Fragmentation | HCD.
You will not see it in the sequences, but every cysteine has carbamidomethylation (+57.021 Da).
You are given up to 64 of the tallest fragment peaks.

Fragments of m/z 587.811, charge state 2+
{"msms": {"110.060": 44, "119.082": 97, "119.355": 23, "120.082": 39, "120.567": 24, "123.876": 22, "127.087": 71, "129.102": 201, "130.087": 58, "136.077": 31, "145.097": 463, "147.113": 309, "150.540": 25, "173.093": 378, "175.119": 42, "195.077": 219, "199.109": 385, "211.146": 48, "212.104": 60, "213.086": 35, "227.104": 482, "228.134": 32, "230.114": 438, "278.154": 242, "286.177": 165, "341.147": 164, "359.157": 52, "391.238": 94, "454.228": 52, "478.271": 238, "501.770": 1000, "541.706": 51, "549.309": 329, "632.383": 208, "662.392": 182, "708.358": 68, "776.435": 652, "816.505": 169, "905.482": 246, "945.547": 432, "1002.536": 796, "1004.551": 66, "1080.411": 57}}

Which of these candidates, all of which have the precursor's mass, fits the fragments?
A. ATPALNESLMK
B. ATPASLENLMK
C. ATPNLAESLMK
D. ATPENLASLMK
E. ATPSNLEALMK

D

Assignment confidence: 0.99
Fragment assignments: y1-18 = 129.10 | y1-17 = 130.09 | a2 = 145.10 | y1 = 147.11 | b2 = 173.09 | internal TP = 199.11 | internal PE = 227.10 | internal NL = 228.13 | y2 = 278.15 | internal PEN = 341.15 | y3 = 391.24 | internal PENL = 454.23 | y4 = 478.27 | y9^2 = 501.77 | y5 = 549.31 | y6 = 662.39 | y7 = 776.44 | y8 = 905.48 | y9 = 1002.54